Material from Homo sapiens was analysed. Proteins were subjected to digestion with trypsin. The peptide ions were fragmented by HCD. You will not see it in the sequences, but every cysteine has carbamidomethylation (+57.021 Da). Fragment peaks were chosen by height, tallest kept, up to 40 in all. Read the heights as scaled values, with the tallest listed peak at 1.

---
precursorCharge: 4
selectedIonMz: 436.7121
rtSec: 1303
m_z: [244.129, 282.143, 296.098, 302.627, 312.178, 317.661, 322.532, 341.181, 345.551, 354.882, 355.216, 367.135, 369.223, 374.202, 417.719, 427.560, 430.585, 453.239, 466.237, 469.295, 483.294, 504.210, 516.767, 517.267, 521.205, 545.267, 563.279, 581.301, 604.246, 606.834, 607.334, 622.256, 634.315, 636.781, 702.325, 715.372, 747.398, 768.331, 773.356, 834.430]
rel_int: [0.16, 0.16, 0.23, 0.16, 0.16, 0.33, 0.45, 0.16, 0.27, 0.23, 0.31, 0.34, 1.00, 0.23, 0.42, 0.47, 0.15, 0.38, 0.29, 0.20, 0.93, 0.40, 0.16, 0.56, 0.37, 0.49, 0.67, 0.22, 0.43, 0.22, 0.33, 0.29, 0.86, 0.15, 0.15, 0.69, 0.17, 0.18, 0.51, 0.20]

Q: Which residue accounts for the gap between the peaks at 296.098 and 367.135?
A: Gap 71.037: alanine (A), residue mass 71.037.

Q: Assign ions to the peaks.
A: {"y2 +HR": 312.18, "y5 +GGH": 563.28, "y5(2+)": 282.14, "y6 +A": 634.32, "y6(2+)": 317.66, "y7 +L": 747.40, "y7(2+)": 374.20, "y8 +S": 834.43, "y8(2+)": 417.72, "y9(2+) +A": 453.24, "y11(2+) +GA": 517.27, "b2 +(+43.01)-DH": 296.10, "b3 +A": 367.14, "b8": 768.33, "b5-H2O": 521.21, "b6-H2O": 622.26, "int. AAT": 244.13}

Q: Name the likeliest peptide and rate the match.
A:
- (+43.01)-DHAATTAGAASLAGGHHR, probability 99%

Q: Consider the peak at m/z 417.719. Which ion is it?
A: Ion: y8(2+). m/z: 417.719. Corresponds to the last 8 residues (SLAGGHHR), charge 2+.

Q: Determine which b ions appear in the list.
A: b2, b3 and b8.

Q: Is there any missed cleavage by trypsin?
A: No, none.